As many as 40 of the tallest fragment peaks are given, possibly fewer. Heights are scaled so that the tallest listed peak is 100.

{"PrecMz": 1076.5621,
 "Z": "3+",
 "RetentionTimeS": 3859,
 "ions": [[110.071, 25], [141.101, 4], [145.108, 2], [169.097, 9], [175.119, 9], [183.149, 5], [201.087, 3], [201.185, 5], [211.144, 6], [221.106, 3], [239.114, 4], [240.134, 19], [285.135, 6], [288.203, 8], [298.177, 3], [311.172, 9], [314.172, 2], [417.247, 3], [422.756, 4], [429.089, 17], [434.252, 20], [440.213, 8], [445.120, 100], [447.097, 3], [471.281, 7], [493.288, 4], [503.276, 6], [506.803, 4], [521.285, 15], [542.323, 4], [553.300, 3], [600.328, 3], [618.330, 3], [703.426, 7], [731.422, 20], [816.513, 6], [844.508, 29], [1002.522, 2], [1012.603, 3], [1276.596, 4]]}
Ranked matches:
#1 (itraq8)-ESPLLPAAAELAFHTVNC(cam)SALNAEELR (prob. 0.90)
Modifications: an iTRAQ 8-plex tag on the N-terminus and carbamidomethylation on C18
Theoretical neutral mass: 3226.6599 Da
Precursor mass error: +1.4 ppm
Share of listed intensity explained: 53%
Bonds covered: 11 of 26
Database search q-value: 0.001
Protein: DnaJ heat shock protein family (Hsp40) member C13 (Dnajc13, A0A8I6AFJ7)
Position in protein: 1423-1449
Neutral mass: 3226.664 Da
Order not shown by the fragments: P6-A7, A8-V16, N17-C18, S19-E24
Assignments: 110.07 imm H; 175.12 y1; 240.13 internal PAA; 288.20 y2; 298.18 internal SPL; 311.17 internal PAAA; 314.17 internal AEL; 417.25 y3; 434.25 b1; 440.21 internal PAAAE; 493.29 a2; 503.28 b2-H2O; 521.29 b2; 553.30 internal PAAAEL; 600.33 b3-H2O; 618.33 b3; 703.43 a4; 731.42 b4; 816.51 a5; 844.51 b5; 1002.52 y9; 1012.60 b7; 1276.60 y11

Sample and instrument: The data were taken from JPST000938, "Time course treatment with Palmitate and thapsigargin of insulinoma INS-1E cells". Organism(s): Rattus rattus. Digestion: trypsin. Acquisition: HCD on LTQ Orbitrap Velos.